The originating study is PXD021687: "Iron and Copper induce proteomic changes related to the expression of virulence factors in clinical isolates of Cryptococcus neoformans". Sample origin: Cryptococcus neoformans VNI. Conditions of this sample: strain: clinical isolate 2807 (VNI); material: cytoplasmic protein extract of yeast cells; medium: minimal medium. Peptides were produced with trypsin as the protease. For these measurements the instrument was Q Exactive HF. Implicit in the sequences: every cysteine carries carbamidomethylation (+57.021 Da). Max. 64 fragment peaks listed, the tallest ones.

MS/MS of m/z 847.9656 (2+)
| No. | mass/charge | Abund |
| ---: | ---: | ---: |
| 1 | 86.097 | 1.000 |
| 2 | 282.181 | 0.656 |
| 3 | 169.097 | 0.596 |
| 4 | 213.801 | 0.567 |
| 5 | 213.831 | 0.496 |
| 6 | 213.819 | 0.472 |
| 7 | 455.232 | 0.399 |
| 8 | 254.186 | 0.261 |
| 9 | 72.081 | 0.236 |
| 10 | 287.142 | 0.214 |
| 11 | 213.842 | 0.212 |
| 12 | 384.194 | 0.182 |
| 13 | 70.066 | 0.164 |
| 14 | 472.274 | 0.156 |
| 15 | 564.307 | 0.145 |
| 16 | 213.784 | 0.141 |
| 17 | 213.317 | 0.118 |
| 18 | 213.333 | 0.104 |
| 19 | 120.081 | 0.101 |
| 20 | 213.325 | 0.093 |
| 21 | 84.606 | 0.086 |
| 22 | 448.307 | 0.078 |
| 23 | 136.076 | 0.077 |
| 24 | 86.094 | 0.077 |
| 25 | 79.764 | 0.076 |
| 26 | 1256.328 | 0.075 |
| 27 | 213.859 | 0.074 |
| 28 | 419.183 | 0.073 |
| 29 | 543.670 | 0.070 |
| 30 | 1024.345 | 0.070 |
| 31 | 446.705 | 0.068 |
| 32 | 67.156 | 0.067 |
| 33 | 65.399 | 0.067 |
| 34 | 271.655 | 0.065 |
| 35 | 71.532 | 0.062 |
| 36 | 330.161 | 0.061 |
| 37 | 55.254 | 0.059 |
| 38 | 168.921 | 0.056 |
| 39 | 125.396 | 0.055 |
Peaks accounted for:
472.274 y4
564.307 y10^2+
287.142 b2
384.194 b3
455.232 b4
282.181 int. IPA
70.066 P immonium
86.097 L/I immonium
120.081 F immonium
Ranking:
#1 (+42.01)-MIPAIPPFNSLPIDK (probable)
Theoretical neutral mass: 1693.9113 Da
Precursor mass error: +3.1 ppm
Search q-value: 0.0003
Protein match: Cyclase (CNAG_00011, J9VHQ6)
Organism: Cryptococcus neoformans
Precursor neutral mass: 1693.917 Da
Order taken from the database: M1-I2, P6-L11, P12-K15